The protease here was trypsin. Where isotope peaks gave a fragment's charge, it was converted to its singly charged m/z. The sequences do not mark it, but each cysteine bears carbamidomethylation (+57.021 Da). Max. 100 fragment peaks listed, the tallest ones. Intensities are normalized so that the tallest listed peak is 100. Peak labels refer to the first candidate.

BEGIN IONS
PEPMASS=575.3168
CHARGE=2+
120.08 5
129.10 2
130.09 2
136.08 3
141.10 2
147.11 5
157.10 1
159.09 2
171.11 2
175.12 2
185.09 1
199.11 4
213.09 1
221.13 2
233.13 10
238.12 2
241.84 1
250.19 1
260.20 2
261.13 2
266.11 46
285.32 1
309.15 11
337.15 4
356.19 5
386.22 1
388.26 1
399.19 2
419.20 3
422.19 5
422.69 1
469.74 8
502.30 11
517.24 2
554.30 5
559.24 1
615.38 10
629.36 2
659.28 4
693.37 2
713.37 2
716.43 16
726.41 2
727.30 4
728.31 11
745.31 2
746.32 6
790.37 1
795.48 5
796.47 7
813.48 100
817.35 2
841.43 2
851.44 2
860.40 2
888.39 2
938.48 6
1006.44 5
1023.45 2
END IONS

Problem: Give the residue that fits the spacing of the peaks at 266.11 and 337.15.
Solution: Difference 71.04, in line with alanine (A) (residue mass 71.04).

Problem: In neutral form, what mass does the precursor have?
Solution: M = (m/z − 1.00728) × 2 = 1148.619 Da.

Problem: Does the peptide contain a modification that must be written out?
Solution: Yes, it carries cyclisation to pyroglutamate on the N-terminus.

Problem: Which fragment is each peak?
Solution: 129.10 y(1)-18, 130.09 y(1)-17, 147.11 y(1), 171.11 internal PT-28, 199.11 internal PT, 238.12 a(3), 260.20 y(2), 266.11 b(3), 309.15 a(4), 337.15 b(4), 356.19 internal INQ, 388.26 y(3), 502.30 y(4), 517.24 b(6)-18, 554.30 internal PTINQ, 615.38 y(5), 716.43 y(6), 795.48 y(7)-18, 813.48 y(7)

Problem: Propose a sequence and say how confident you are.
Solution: [Gln->pyro-Glu]-QGPAPTINQLK
Posterior probability: 99%
Next best: n/a